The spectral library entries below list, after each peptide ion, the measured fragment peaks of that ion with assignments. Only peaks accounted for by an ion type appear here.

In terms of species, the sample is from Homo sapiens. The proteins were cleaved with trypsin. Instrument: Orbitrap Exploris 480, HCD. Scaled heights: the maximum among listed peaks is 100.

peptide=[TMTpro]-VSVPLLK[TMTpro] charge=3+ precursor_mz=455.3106
pico m/z 183.149, int. 54 [internal-PL-CO]; pico m/z 211.144, int. 23 [internal-PL]; pico m/z 305.214, int. 15 [tag ion]; pico m/z 376.288, int. 12 [a1]; pico m/z 404.283, int. 39 [b1];
pico m/z 451.320, int. 92 [y1]; pico m/z 463.320, int. 5 [a2]; pico m/z 473.304, int. 32 [b2-H2O]; pico m/z 491.315, int. 94 [b2]; pico m/z 562.388, int. 29 [a3];
pico m/z 564.404, int. 78 [y2]; pico m/z 572.372, int. 28 [b3-H2O]; pico m/z 590.383, int. 100 [b3]; pico m/z 677.488, int. 19 [y3]; pico m/z 687.435, int. 3 [b4];
pico m/z 772.526, int. 3 [a5]; pico m/z 774.541, int. 6 [y4]; pico m/z 800.520, int. 9 [b5]
Assignment confidence: 0.99

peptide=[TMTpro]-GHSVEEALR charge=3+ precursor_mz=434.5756
pico m/z 110.071, int. 100 [Imm-H]; pico m/z 112.087, int. 5 [Imm-R-NH3]; pico m/z 158.092, int. 11 [y1-NH3]; pico m/z 159.113, int. 16 [internal-SV-CO]; pico m/z 175.119, int. 37 [y1];
pico m/z 187.107, int. 4 [internal-SV]; pico m/z 229.118, int. 4 [internal-VE]; pico m/z 250.151, int. 54 [b2++]; pico m/z 259.092, int. 5 [internal-EE]; pico m/z 271.176, int. 9 [y2-NH3];
pico m/z 284.662, int. 25 [b3-H2O++]; pico m/z 293.667, int. 18 [b3++]; pico m/z 305.214, int. 8 [tag ion]; pico m/z 330.129, int. 7 [internal-EEA]; pico m/z 334.241, int. 6 [a1];
pico m/z 359.240, int. 17 [y3]; pico m/z 362.236, int. 66 [b1]; pico m/z 471.300, int. 7 [a2]; pico m/z 488.282, int. 17 [y4]; pico m/z 499.294, int. 13 [b2];
pico m/z 586.327, int. 5 [b3]; pico m/z 599.314, int. 8 [y5-H2O]; pico m/z 617.325, int. 39 [y5]; pico m/z 716.393, int. 15 [y6]; pico m/z 803.425, int. 22 [y7]
Assignment confidence: 0.99